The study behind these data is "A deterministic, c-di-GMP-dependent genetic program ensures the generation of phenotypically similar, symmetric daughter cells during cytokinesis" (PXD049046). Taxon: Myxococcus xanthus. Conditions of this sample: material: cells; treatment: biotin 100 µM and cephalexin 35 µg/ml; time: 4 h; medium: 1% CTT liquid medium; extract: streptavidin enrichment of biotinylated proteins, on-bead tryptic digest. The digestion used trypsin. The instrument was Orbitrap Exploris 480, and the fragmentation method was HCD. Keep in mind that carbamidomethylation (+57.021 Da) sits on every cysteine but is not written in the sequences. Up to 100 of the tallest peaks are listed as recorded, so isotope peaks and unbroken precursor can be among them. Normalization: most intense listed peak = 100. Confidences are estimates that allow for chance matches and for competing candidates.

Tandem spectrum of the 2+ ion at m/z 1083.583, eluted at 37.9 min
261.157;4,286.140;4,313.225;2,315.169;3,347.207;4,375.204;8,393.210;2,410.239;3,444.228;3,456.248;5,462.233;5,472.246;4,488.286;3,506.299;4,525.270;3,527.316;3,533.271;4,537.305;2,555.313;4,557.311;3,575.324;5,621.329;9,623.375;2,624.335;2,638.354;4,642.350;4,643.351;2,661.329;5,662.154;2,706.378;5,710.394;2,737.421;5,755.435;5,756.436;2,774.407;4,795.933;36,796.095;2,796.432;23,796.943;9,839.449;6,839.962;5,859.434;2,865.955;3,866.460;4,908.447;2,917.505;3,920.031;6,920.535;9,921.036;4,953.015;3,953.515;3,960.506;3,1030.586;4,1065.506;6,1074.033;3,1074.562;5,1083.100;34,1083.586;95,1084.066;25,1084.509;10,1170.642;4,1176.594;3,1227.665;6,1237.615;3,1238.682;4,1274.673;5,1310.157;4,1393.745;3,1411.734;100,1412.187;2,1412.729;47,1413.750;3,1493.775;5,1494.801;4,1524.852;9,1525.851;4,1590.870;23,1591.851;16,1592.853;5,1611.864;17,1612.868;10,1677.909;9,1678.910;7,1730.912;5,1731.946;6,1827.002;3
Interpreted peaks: 286.140 (internal-GLD); 347.207 (y3); 444.228 (y4-H2O); 456.248 (b5); 462.233 (y4); 533.271 (y5); 537.305 (b6-H2O); 555.313 (b6); 624.335 (b7-H2O); 642.350 (b7); 643.351 (b7 iso1); 661.329 (y6); 706.378 (y13 2+); 737.421 (b8-H2O); 755.435 (b8); 756.436 (b8 iso1); 774.407 (y7); 960.506 (y8); 1083.586 (p 2+); 1170.642 (y10); 1227.665 (y11); 1393.745 (y13-H2O); 1411.734 (y13); 1412.729 (y13 iso1); 1524.852 (y14); 1525.851 (y14 iso1); 1611.864 (y15); 1612.868 (y15 iso1)
First choice: GLGLDVSLPSGPLWLQADATR, probability 99%
Intensity explained: 49%; Bonds covered: 12 of 20; From protein: histidine kinase (BHS09_01105, A0AAE6FV76); Residues: 243-263; Observed mass: 2165.151 Da; Order not shown by the fragments: G1-D5, P9-S10, P12-L13, A19-R21